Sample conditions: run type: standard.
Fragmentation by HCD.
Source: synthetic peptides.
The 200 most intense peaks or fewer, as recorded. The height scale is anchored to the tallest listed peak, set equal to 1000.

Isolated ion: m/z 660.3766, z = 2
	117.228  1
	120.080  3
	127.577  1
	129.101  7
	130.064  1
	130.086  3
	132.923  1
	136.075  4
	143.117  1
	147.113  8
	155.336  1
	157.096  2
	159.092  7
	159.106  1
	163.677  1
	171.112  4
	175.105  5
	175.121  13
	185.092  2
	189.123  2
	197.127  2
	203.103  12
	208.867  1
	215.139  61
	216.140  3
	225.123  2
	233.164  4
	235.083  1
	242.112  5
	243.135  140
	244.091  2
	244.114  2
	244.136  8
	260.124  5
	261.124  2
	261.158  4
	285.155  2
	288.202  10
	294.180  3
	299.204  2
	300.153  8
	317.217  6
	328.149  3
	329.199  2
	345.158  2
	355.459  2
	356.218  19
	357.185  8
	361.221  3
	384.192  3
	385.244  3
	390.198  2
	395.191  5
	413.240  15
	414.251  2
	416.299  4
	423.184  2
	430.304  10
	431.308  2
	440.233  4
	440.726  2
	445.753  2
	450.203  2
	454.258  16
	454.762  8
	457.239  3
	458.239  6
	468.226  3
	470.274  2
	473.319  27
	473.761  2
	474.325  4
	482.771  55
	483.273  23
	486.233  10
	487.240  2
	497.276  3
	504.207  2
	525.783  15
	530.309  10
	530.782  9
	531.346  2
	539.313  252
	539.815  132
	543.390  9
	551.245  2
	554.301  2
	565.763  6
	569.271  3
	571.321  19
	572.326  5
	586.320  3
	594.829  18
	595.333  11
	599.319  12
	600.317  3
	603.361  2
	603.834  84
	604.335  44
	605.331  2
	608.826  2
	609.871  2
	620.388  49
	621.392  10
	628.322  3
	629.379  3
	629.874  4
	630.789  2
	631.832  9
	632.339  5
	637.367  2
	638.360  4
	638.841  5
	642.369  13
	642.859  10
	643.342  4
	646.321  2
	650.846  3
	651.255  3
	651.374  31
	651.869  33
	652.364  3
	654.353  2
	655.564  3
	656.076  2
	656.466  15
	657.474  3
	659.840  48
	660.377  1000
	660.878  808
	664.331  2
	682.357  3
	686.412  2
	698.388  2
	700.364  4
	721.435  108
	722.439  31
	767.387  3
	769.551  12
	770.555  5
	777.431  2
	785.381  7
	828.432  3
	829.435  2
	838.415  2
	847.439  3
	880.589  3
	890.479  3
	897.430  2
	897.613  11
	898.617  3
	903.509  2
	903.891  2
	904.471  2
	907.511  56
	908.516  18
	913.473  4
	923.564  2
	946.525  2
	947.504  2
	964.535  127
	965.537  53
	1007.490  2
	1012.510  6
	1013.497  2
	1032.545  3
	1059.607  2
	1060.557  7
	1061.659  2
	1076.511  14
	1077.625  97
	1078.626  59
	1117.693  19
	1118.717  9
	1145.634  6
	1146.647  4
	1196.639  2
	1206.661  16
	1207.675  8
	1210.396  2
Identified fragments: p²⁺ = 660.377; p²⁺ isotope = 660.878; y9²⁺ = 539.313; b2 = 243.135; y9²⁺ isotope = 539.815; y8 = 964.535; y6 = 721.435; y9 = 1077.625; y10²⁺ = 603.834; a2 = 215.139; y9 isotope = 1078.626; y7 = 907.511; y8²⁺ = 482.771; y8 isotope = 965.537; y5 = 620.388; y10²⁺ isotope = 604.335; p-NH3²⁺ = 651.869; p-H2O²⁺ = 651.374; y6 isotope = 722.439; y4 = 473.319; y8²⁺ isotope = 483.273; a5 = 571.321; b3 = 356.218; y7 isotope = 908.516; y10-H2O²⁺ = 594.829; y7²⁺ = 454.258; y10 = 1206.661; b4 = 413.240; y1 = 175.121; b5 = 599.319; y10-H2O²⁺ isotope = 595.333; y2 = 288.202; y5 isotope = 621.392; internal ELGW = 486.233; y9-H2O²⁺ = 530.309; y10 isotope = 1207.675; b2 isotope = 244.136; y7²⁺ isotope = 454.762; internal ELG = 300.153; immonium W = 159.092; b10 = 1145.634; internal LGWT = 458.239; a5 isotope = 572.326; y3 = 416.299; internal LG = 171.112; b6 = 700.364; y4 isotope = 474.325; b10 isotope = 1146.647; a2 isotope = 216.140; a4 = 385.244; b6-H2O = 682.357; b5 isotope = 600.317; y6²⁺ = 361.221; b9 = 1032.545; b7 = 847.439; y7-NH3 = 890.479; immonium F = 120.080; y8-H2O = 946.525; y5-NH3 = 603.361; internal ELGW isotope = 487.240; internal GWT = 345.158; y8-H2O²⁺ = 473.761; y8-NH3 = 947.504; y9-H2O = 1059.607; b2-H2O = 225.123; internal LG-CO = 143.117
Call: IELGWTFGKIR
Assignment confidence: 99%
Modified residues: none
Elemental formula: C63H98N16O15
Explained intensity: 88%
Precursor neutral mass: 1318.739 Da